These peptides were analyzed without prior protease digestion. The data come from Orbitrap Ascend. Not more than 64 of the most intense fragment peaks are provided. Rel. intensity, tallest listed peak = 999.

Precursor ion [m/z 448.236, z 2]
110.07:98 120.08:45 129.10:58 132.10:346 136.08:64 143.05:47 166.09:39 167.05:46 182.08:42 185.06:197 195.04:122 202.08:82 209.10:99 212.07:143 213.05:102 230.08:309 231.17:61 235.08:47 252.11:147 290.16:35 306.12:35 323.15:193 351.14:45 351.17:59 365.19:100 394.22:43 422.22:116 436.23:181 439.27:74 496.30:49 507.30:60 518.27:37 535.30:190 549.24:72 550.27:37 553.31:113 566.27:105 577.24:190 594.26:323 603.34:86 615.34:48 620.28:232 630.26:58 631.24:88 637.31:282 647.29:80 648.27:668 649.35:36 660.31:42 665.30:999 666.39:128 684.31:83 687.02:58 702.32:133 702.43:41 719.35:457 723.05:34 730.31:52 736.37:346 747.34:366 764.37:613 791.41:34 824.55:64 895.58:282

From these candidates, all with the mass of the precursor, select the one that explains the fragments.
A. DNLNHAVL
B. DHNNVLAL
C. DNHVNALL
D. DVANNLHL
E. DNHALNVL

The answer is A. Per candidate, the matched b and y ions number 9 for A, 2 for B, 4 for C, 3 for D and 6 for E.

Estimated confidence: 0.99
Fragment annotation: imm. H at 110.07, y1 at 132.10, a2 at 202.08, internal HA at 209.10, b2-18 at 212.07, b2-17 at 213.05, b2 at 230.08, y2 at 231.17, internal NH at 252.11, internal NHA at 323.15, internal LNH at 365.19, internal NHAV at 422.22, internal LNHA at 436.23, y4 at 439.27, y5 at 553.31, a5 at 566.27, b5-17 at 577.24, b5 at 594.26, a6 at 637.31, b6-18 at 647.29, b6-17 at 648.27, b6 at 665.30, y6 at 666.39, a7 at 736.37, b7-17 at 747.34, b7 at 764.37